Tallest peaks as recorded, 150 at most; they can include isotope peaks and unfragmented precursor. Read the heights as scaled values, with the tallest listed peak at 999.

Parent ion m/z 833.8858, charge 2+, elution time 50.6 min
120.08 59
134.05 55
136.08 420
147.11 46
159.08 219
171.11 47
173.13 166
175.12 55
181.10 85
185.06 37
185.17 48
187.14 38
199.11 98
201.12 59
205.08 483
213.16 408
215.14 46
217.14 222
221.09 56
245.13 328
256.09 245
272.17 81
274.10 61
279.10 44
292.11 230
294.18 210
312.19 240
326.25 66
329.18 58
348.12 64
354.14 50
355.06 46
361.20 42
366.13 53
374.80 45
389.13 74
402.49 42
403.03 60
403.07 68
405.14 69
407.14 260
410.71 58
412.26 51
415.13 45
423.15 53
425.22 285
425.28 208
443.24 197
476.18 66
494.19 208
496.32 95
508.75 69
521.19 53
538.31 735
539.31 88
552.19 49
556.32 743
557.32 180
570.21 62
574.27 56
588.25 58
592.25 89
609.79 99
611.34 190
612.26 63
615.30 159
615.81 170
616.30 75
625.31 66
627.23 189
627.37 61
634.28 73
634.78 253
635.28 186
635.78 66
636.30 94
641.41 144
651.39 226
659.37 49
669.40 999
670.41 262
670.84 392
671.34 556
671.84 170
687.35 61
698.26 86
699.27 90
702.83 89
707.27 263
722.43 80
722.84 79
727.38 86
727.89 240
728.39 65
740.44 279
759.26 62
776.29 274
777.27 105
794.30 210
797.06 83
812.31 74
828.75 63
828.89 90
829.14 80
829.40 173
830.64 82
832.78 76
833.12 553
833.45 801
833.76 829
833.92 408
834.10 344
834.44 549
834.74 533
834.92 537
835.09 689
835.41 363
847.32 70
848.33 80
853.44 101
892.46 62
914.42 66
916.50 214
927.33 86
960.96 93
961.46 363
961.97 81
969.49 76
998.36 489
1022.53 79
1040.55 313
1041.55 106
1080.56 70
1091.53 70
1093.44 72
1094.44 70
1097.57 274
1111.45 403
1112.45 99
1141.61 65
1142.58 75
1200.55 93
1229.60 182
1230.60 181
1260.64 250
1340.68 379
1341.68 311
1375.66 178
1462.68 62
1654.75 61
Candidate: MLPTIIADNAGYDSAD
Conf.: 0.99
Modified residues: none; Formula: C71H111N17O27S; Order taken from the database: M1-L2, P3-T4
Peak annotations: 134.05 -> y1 +D, 205.08 -> y2 +A, 292.11 -> y3 +S, 407.14 -> y4 +D, 570.21 -> y5 +Y, 627.23 -> y6 +G, 698.26 -> y7 +A, 812.31 -> y8 +N, 927.33 -> y9 +D, 1111.45 -> y11 +IA, 245.13 -> b2 +ML, 443.24 -> b4 +PT, 556.32 -> b5 +I, 669.40 -> b6 +I, 740.44 -> b7 +A, 1040.55 -> b10 +DNA, 1097.57 -> b11 +G, 1260.64 -> b12 +Y, 1375.66 -> b13 +D, 1462.68 -> b14 +S, 274.10 -> y3-H2O, 389.13 -> y4-H2O, 552.19 -> y5-H2O, 794.30 -> y8-H2O, 1093.44 -> y11-H2O, 425.22 -> b4-H2O, 538.31 -> b5-H2O, 651.39 -> b6-H2O, 722.43 -> b7-H2O, 1022.53 -> b10-H2O, 217.14 -> a2, 159.08 -> internal SA, 171.11 -> internal PT-CO, 181.10 -> internal PT-H2O, 187.14 -> internal TI-CO, 199.11 -> internal PT, 215.14 -> internal TI, 221.09 -> internal GY, 279.10 -> internal YD, 294.18 -> internal LPT-H2O, 312.19 -> internal LPT, 348.12 -> internal YDS-H2O, 366.13 -> internal YDS, 423.15 -> internal GYDS, 425.28 -> internal LPTI, 496.32 -> internal PTIIA, 611.34 -> internal PTIIAD, 136.08 -> immonium Y, 539.31 -> b5-H2O isotope, 557.32 -> b5 isotope, 670.41 -> b6 isotope, 1041.55 -> b10 isotope, 1094.44 -> y11-H2O isotope

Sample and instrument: Sample origin: Homo sapiens. Fragmentation mode: HCD.